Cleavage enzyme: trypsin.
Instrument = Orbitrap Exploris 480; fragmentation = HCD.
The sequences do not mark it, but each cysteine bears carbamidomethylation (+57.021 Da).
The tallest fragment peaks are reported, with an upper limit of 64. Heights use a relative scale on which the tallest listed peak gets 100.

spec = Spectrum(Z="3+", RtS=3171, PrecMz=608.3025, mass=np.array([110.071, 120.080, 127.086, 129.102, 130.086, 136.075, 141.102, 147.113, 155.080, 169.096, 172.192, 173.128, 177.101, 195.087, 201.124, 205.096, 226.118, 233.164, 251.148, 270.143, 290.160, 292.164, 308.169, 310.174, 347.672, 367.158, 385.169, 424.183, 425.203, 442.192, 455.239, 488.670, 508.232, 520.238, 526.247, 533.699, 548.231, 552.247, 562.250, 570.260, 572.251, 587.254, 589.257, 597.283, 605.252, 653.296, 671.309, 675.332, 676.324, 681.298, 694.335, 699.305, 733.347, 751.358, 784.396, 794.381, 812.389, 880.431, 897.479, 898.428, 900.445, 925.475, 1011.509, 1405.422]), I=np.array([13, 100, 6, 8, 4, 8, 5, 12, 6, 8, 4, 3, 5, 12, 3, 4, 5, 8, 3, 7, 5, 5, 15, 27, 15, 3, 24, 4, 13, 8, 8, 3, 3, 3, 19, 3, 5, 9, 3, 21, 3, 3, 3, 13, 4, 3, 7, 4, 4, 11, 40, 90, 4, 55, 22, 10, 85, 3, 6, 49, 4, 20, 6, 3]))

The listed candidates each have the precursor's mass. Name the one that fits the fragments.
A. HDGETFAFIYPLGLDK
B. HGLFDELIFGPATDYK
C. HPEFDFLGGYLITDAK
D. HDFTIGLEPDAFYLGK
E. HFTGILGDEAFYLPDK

HGLFDELIFGPATDYK, option B. A count of matched b and y ions gives 1 for A, 17 for B, 1 for C, 3 for D and 2 for E.

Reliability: almost certain
Assignments: 110.071 (immonium H); 120.080 (immonium F); 127.086 (internal-GP-CO); 129.102 (y1-H2O); 130.086 (y1-NH3); 136.075 (immonium Y); 141.102 (internal-PA-CO); 147.113 (y1); 155.080 (internal-GP); 169.096 (internal-PA); 177.101 (internal-FG-CO); 195.087 (b2); 205.096 (internal-FG); 226.118 (internal-GPA); 270.143 (internal-PAT); 290.160 (b3-H2O); 292.164 (y2-H2O); 308.169 (b3); 310.174 (y2); 347.672 (y6++); 385.169 (internal-PATD); 425.203 (y3); 455.239 (b4); 508.232 (y4-H2O); 526.247 (y4); 548.231 (internal-PATDY); 552.247 (b5-H2O); 570.260 (b5); 597.283 (y5); 671.309 (a6); 676.324 (y6-H2O); 681.298 (b6-H2O); 694.335 (y6); 699.305 (b6); 733.347 (y7-H2O); 751.358 (y7); 784.396 (a7); 794.381 (b7-H2O); 812.389 (b7); 897.479 (a8); 898.428 (y8); 925.475 (b8); 1011.509 (y9)